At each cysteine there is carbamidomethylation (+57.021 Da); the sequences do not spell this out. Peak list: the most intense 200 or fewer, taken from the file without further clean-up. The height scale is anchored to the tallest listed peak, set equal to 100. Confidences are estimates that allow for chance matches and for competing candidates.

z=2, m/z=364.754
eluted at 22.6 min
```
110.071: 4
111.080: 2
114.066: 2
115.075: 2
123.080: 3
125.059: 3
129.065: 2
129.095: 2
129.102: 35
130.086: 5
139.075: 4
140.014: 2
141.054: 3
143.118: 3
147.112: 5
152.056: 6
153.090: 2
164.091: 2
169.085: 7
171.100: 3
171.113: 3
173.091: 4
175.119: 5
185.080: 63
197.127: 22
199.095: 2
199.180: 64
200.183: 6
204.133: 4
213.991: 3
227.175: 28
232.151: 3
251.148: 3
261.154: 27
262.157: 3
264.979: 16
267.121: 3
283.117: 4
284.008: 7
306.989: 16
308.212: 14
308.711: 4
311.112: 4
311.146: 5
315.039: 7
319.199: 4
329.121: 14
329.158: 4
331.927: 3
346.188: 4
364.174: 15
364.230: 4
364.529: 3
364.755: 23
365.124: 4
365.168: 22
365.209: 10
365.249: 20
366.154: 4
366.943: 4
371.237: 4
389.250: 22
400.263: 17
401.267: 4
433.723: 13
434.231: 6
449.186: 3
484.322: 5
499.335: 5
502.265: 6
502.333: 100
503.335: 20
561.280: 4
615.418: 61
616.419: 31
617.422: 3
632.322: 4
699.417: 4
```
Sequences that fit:
1) ILIKGGK 0.30
2) LLIKGGK 0.30
3) LLLKGGK 0.30
The sequence fits with Ile and with Leu.
Fragment matches under the best match: 129.102 -> y1-H2O | 130.086 -> y1-NH3 | 147.112 -> y1 | 199.180 -> a2 | 200.183 -> a2 13C | 204.133 -> y2 | 227.175 -> b2 | 261.154 -> y3 | 262.157 -> y3 13C | 308.212 -> y6(2+) | 308.711 -> y6(2+) 13C | 364.755 -> p(2+) | 371.237 -> y4-H2O | 389.250 -> y4 | 502.333 -> y5 | 503.335 -> y5 13C | 615.418 -> y6 | 616.419 -> y6 13C | 617.422 -> y6 13C2

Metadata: Derived from Homo sapiens. The experiment used HCD for fragmentation.